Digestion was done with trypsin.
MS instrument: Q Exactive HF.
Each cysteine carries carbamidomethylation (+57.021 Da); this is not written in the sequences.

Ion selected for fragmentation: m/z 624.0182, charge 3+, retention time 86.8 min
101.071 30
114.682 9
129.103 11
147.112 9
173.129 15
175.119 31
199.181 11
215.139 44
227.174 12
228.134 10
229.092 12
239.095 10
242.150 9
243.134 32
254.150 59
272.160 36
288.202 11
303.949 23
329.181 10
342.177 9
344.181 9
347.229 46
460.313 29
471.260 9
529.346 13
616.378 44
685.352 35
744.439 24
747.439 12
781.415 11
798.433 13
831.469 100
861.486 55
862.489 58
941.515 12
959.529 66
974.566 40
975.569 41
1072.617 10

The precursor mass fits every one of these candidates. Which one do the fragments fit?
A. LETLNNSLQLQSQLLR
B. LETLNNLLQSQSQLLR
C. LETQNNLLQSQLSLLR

Answer: B
Count of matched b and y ions: 8 for A, 12 for B and 4 for C.

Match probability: 99%
What each peak is:
Q immonium	101.071
y1	175.119
int LL-CO	199.181
a2	215.139
int LL	227.174
int LN	228.134
int NN	229.092
int LQ	242.150
b2	243.134
y2	288.202
int TLN	329.181
int LNN	342.177
b3	344.181
y8-H2O++	471.260
y4	529.346
y5	616.378
b6	685.352
y6	744.439
b7-NH3	781.415
b7	798.433
y7	831.469
y8-H2O	941.515
y8	959.529
y9	1072.617